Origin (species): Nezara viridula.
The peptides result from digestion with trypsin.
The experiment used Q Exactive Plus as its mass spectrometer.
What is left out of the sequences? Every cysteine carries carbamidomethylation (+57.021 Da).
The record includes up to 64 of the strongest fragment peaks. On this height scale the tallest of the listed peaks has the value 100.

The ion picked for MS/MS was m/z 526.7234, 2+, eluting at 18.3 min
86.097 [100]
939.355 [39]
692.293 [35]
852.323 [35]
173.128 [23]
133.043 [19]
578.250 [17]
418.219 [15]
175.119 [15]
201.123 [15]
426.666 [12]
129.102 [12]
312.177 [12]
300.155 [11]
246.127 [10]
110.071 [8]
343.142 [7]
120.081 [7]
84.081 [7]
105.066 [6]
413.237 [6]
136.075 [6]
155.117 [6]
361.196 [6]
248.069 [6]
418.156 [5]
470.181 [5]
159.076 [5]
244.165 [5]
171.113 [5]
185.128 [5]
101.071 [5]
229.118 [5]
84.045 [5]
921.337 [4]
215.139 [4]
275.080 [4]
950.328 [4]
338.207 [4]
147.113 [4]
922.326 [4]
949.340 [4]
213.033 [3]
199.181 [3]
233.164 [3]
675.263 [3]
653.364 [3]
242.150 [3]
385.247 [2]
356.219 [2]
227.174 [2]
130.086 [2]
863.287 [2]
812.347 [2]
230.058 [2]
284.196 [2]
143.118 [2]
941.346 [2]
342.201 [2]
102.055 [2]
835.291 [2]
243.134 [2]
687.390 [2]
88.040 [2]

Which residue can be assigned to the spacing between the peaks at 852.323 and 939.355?
Between the peaks lies a gap of 87.032, matching serine (S), for which the residue mass is 87.032.

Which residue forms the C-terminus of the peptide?
Arginine, R.

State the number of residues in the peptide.
Its length is 8 residues.

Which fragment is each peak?
86.097 immonium L/I, 133.043 immonium C(cam), 173.128 a2+, 175.119 y1+, 201.123 b2+, 230.058 internal SC-H2O, 248.069 internal SC, 275.080 internal CN, 343.142 b3-H2O+, 361.196 y2+, 418.156 y6-NH3++, 418.219 y3+, 426.666 y6++, 470.181 y7++, 578.250 y4+, 675.263 y5-NH3+, 692.293 y5+, 835.291 y6-NH3+, 852.323 y6+, 921.337 y7-H2O+, 922.326 y7-NH3+, 939.355 y7+

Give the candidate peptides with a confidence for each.
  LSCNCGWR [near certain, 99%]